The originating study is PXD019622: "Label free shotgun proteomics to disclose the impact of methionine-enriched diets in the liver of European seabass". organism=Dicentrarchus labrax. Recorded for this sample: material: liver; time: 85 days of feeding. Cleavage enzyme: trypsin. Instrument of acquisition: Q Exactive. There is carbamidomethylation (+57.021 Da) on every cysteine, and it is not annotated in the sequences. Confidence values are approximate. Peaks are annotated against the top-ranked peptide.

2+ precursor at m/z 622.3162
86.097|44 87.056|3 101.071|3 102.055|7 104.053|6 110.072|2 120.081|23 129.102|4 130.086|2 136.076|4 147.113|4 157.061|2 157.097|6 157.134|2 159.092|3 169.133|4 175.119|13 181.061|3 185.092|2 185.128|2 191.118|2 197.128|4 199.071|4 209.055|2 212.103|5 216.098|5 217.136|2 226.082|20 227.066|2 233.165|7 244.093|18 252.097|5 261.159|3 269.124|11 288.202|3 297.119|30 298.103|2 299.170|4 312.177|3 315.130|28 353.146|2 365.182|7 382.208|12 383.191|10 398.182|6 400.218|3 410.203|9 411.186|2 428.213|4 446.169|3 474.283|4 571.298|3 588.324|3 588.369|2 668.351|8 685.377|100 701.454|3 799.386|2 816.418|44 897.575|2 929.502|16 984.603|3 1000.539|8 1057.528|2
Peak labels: {"175.119": "y1+ +R", "288.202": "y2+ +L", "474.283": "y3+ +W", "588.324": "y4+ +N", "685.377": "y5+ +P", "816.418": "y6+ +M", "929.502": "y7+ +L", "1000.539": "y8+ +A", "244.093": "b2+ +EN", "315.130": "b3+ +A", "428.213": "b4+ +L", "571.298": "y4-NH3+", "668.351": "y5-NH3+", "799.386": "y6-NH3+", "226.082": "b2-H2O+", "227.066": "b2-NH3+", "297.119": "b3-H2O+", "298.103": "b3-NH3+", "410.203": "b4-H2O+", "411.186": "b4-NH3+", "102.055": "a1+", "216.098": "a2+", "400.218": "a4+", "157.134": "internal AL-CO", "185.128": "internal AL", "212.103": "internal PN", "299.170": "internal NAL", "398.182": "internal PNW", "86.097": "imm L/I", "87.056": "imm N", "104.053": "imm M", "159.092": "imm W"}
Possible peptides:
  ENALMPNWLR, firm
Mods: none | Calculated monoisotopic mass: 1242.6179 Da | Precursor error: -0.1 ppm | Bonds covered: 8 of 9 | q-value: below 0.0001 | Source protein: Fumarylacetoacetase (fah, A0A8C4GL82) | Species: Dicentrarchus labrax | Neutral mass: 1242.618 Da | Order taken from the database: E1-N2